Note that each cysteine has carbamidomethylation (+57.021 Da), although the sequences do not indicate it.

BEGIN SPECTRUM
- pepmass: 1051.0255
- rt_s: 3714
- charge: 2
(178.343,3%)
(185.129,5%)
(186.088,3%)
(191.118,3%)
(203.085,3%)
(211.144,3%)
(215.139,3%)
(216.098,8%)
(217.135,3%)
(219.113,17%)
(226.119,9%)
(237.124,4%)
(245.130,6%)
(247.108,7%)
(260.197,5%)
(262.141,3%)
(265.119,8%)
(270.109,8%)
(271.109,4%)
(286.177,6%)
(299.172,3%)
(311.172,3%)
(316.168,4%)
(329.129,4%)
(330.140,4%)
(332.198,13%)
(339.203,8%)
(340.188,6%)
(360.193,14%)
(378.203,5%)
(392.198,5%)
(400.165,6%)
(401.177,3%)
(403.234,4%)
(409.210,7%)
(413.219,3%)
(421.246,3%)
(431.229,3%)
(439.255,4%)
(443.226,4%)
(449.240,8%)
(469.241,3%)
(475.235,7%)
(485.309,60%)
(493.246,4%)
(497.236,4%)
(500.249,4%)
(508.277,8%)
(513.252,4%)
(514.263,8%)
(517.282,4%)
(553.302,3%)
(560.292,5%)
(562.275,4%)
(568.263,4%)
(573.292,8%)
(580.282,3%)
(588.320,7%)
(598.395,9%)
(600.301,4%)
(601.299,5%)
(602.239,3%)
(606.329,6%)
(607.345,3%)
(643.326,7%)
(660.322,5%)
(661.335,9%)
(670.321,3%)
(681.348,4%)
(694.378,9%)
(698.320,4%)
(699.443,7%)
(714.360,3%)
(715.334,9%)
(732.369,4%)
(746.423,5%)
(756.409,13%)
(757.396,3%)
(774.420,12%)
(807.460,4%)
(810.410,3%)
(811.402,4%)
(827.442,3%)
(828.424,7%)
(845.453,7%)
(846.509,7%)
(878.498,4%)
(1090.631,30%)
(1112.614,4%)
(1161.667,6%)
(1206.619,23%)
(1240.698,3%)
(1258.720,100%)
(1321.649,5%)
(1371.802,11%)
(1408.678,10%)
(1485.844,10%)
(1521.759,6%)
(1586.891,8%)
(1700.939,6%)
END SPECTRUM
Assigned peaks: 237.124 is a2 | 247.108 is b2-H2O | 262.141 is y2 | 265.119 is b2 | 360.193 is b3-H2O | 378.203 is b3 | 409.210 is y3 | 421.246 is a4 | 431.229 is b4-H2O | 449.240 is b4 | 508.277 is y4 | 562.275 is b5-H2O | 580.282 is b5 | 607.345 is y5 | 661.335 is y12 2+ | 694.378 is y6 | 807.460 is y7 | 878.498 is y8 | 1206.619 is y11 | 1321.649 is y12 | 1408.678 is y13 | 1521.759 is y14
Matches:
#1 YTIAMLSDPCAALSVVFDK, confident, 99%
PTMs: only the fixed ones
Elemental formula: C94H149N21O29S2
Precursor error: +4.4 ppm
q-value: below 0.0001
Stretches of unproven order: Y1-T2, P9-A11, D18-K19

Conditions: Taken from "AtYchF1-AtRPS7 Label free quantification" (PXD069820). The sample was sourced from Arabidopsis thaliana. Sample conditions: material: whole seedlings; time: 11 days old. Cleaved with trypsin. Peptides were fragmented with HCD and the spectra were recorded on Orbitrap Fusion Lumos.